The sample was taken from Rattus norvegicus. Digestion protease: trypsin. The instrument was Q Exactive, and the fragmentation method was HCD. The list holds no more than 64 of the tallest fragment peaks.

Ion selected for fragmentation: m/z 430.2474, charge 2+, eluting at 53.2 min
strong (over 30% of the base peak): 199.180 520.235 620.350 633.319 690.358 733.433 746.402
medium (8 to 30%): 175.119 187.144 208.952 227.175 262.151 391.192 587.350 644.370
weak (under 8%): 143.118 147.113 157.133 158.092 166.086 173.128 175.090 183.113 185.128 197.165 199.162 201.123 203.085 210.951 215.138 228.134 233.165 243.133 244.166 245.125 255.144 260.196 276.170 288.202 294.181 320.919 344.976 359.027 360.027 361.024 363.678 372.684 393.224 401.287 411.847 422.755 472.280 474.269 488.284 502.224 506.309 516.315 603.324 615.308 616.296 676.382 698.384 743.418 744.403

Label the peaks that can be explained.
y1 +R 175.12, y2 +S 262.15, y3 +E 391.19, y4 +E 520.24, y5 +L 633.32, y6 +L 746.40, b2 +IL 227.18, y1-NH3 158.09, y2-NH3 245.13, y4-H2O 502.22, y5-H2O 615.31, y5-NH3 616.30, a2 199.18, int. LE-CO 215.14, int. LE 243.13

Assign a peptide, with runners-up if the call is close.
{"ILLEESR": "98%"}

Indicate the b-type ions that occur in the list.
b2.